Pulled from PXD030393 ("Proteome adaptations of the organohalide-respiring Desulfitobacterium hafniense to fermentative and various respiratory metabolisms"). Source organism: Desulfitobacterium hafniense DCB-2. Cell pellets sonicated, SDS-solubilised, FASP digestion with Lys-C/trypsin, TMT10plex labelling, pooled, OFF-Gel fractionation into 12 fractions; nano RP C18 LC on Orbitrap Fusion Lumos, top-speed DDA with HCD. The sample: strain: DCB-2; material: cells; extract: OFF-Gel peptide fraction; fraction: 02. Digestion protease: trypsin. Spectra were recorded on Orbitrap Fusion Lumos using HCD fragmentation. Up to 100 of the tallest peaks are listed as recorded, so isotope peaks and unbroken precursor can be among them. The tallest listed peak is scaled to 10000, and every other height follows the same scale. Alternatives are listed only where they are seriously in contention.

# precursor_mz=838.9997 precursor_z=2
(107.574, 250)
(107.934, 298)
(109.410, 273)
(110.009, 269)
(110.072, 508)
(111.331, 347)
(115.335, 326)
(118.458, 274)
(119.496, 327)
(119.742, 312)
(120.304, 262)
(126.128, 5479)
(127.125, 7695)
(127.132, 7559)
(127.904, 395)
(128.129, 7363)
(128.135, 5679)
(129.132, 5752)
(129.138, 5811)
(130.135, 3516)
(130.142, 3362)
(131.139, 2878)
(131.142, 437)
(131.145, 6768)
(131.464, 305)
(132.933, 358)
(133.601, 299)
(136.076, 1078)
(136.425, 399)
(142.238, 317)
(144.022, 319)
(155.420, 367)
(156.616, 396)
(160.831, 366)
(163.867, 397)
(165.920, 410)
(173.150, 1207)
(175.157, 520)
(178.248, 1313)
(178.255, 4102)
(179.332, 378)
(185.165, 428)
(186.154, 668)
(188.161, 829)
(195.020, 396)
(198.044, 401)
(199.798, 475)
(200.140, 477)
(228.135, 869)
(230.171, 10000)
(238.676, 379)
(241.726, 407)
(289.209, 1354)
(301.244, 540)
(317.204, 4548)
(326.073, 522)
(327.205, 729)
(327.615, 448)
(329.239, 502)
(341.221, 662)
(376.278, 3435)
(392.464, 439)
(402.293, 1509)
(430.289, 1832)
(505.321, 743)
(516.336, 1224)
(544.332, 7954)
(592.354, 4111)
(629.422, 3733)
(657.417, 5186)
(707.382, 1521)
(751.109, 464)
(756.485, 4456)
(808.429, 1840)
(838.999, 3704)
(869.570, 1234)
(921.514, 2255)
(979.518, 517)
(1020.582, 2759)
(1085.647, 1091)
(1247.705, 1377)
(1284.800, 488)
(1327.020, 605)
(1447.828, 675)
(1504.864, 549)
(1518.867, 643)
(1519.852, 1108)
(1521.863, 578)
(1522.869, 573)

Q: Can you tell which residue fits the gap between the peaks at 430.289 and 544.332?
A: Measured gap 114.043 versus residue mass 114.043: a match to asparagine (N).

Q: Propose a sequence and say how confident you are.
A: {"(+229.16)-SINIVLTDSEK(+229.16)": "99%"}

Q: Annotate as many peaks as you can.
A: {"126.128": "tag reporter", "127.125": "tag reporter", "127.132": "tag reporter", "128.129": "tag reporter", "128.135": "tag reporter", "129.132": "tag reporter", "129.138": "tag reporter", "130.135": "tag reporter", "130.142": "tag reporter", "131.139": "tag reporter", "131.142": "tag reporter", "131.145": "tag reporter", "200.140": "internal-IN-CO", "228.135": "internal-IN", "230.171": "whole tag", "289.209": "a1", "317.204": "b1", "327.205": "internal-NIV", "341.221": "internal-INI", "376.278": "y1", "402.293": "a2", "430.289": "b2", "505.321": "y2", "516.336": "a3", "544.332": "b3", "592.354": "y3", "629.422": "a4", "657.417": "b4", "707.382": "y4", "756.485": "b5", "808.429": "y5", "838.999": "prec^2+", "869.570": "b6", "921.514": "y6", "1020.582": "y7", "1085.647": "b8", "1247.705": "y9"}

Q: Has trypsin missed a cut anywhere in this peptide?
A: The peptide contains none.